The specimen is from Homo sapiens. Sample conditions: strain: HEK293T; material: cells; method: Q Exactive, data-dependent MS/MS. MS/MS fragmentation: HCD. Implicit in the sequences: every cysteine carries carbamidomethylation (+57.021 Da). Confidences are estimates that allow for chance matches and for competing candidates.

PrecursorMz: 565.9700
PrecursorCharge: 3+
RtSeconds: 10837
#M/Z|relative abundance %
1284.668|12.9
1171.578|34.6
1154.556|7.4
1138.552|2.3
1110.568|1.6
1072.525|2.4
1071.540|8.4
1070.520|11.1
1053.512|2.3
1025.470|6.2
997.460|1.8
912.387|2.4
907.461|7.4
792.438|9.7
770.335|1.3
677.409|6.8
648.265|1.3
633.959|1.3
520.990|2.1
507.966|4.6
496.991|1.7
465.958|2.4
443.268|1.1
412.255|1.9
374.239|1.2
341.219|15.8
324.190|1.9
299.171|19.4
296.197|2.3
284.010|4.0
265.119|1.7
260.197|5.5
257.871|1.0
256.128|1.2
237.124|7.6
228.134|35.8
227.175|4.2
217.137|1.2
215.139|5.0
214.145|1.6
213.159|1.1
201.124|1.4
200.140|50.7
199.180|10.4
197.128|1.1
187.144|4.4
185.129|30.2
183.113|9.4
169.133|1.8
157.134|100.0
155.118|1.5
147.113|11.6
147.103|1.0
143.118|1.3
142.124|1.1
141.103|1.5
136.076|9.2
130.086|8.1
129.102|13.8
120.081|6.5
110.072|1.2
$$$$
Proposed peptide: AINLITYDDRFNLK (prob. 0.90)
Modifications: none | Precursor mass error: -6.5 ppm | Explained intensity: 85% | Protein match: Probable ATP-dependent RNA helicase DDX6 (DDX6, P26196) | Location: 434-447 | Species: Homo sapiens | Observed mass: 1694.888 Da
Matched peaks:
157.134	a2+
200.140	internal IN-CO
228.134	internal IN
1171.578	y9+
185.129	b2+
299.171	b3+
341.219	internal INL
129.102	y1-H2O+
1284.668	y10+
147.113	y1+
1070.520	y8+
199.180	internal LI-CO
792.438	y6+
136.076	imm Y
130.086	y1-NH3+
237.124	internal TY-CO
907.461	y7+
1154.556	y9-NH3+
677.409	y5+
120.081	imm F
260.197	y2+
215.139	internal IT
187.144	internal IT-CO
227.175	internal LI
1053.512	y8-NH3+
412.255	b4+
265.119	internal TY
374.239	y3+
197.128	internal IT-H2O